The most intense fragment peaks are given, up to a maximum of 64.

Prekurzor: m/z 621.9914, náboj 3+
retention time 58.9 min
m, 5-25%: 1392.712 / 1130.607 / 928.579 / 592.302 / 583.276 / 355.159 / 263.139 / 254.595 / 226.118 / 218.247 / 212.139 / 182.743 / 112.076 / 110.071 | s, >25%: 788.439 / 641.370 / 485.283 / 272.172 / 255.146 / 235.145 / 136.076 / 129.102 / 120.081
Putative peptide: VYVDKENDLFK[Formyl]NVPR
P(correct): 0.40
Peak assignments: 136.076 is Y immonium, 235.145 is a2, 120.081 is F immonium, 272.172 is y2, 485.283 is y4, 641.370 is y5, 788.439 is y6, 255.146 is y2-NH3, 263.139 is b2, 1130.607 is y9

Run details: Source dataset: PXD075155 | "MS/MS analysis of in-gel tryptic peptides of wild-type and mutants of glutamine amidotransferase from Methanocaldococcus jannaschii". The sample was obtained from Methanocaldococcus jannaschii. Experimental condition: material: purified recombinant glutamine amidotransferase, in-gel tryptic peptides; genotype: D110N substitution. Digestion enzyme: trypsin. The instrument in this experiment was Q Exactive HF.